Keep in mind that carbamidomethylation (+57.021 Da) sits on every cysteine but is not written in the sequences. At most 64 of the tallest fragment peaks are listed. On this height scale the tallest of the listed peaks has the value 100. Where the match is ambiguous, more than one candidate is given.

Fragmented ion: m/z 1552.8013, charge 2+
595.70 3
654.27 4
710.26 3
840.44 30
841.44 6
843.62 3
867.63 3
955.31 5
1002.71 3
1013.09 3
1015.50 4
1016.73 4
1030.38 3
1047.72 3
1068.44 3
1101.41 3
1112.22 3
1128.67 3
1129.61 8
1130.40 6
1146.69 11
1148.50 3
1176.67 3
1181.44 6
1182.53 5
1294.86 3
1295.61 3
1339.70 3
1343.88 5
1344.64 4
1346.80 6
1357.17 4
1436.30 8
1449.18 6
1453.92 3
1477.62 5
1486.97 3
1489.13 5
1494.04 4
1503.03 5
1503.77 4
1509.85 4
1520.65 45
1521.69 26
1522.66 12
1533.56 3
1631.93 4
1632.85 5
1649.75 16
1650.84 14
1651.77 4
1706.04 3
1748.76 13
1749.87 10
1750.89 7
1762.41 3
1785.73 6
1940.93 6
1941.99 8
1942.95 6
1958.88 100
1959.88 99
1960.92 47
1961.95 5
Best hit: YAAISQENGLVPIVEPEILLDGEHNIDR
Match confidence: 90%
Could also be: none in contention
Modified residues: none
Monoisotopic mass: 3103.5826 Da
Precursor mass error: +1.8 ppm
Intensity explained: 65%
Bonds covered: 9 of 27
Protein's organism: Ceratopteris richardii
Precursor neutral mass: 3103.588 Da
Stretches of unproven order: Y1-V11, P12-I13, P16-I18, G22-E23, H24-R28
What each peak is: 654.27 -> y5+, 840.44 -> y7+ +GE, 955.31 -> y8+ +D, 1068.44 -> y9+ +L, 1181.44 -> y10+ +L, 1520.65 -> y13+ +PEI, 1649.75 -> y14+ +E, 1748.76 -> y15+ +V, 1958.88 -> y17+ +PI, 1146.69 -> b11+, 1940.93 -> y17-H2O+, 1941.99 -> y17-NH3+, 1030.38 -> b10-NH3+, 1339.70 -> b13-NH3+, 841.44 -> y7+ isotope, 1182.53 -> y10+ isotope, 1521.69 -> y13+ isotope, 1650.84 -> y14+ isotope, 1749.87 -> y15+ isotope, 1942.95 -> y17-NH3+ isotope, 1959.88 -> y17+ isotope

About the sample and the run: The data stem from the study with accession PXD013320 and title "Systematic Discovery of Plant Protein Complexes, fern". Material from Ceratopteris richardii was analysed. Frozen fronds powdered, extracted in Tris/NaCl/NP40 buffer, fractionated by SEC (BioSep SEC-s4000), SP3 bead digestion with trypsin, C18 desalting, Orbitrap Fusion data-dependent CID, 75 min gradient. Sample conditions: run type: fraction series; material: frond extract; extract: native extract, size exclusion chromatography. The digestion used trypsin. Run on Orbitrap Fusion. The fragment scans are low resolution (about ±0.5 m/z).